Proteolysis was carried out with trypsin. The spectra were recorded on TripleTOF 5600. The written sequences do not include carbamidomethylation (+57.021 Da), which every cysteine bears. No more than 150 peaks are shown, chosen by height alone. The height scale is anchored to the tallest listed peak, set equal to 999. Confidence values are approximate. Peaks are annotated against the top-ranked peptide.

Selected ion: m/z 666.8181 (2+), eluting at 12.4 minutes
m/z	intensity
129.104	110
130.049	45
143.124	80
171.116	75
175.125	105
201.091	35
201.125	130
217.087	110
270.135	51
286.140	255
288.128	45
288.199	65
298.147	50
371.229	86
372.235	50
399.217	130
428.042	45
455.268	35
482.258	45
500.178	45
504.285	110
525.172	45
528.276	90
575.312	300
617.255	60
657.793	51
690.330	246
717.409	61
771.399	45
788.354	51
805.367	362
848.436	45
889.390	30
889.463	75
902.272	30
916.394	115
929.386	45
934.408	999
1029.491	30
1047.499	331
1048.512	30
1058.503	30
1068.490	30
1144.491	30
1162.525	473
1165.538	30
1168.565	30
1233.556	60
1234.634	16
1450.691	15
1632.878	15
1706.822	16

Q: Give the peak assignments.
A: y_8+ = 934.408 | y_10+ = 1162.525 | y_7+ = 805.367 | y_9+ = 1047.499 | y_5+ = 575.312 | b_3+ = 286.140 | y_6+ = 690.330 | b_4+ = 399.217 | b_9+ = 916.394 | y_4+ = 504.285 | b_5+ = 528.276 | a_4+ = 371.229 | y_2+ = 288.199 | y_11+ = 1233.556 | y_7-NH3+ = 788.354 | y_9-H2O+ = 1029.491 | y_9+ isotope = 1048.512 | y_10-H2O+ = 1144.491

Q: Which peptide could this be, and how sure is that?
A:
- VADIQ(deam)DDASELR, 99%

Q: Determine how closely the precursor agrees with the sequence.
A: +0.9 ppm, based on a calculated m/z of 666.8175.

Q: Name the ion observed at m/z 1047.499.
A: The signal at m/z 1047.499 is annotated y_9+: the last 9 residues (IQDDASELR), charge 1+.

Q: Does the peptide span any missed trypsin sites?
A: No missed cleavages.

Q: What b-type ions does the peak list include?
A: b3, b4, b5 and b9.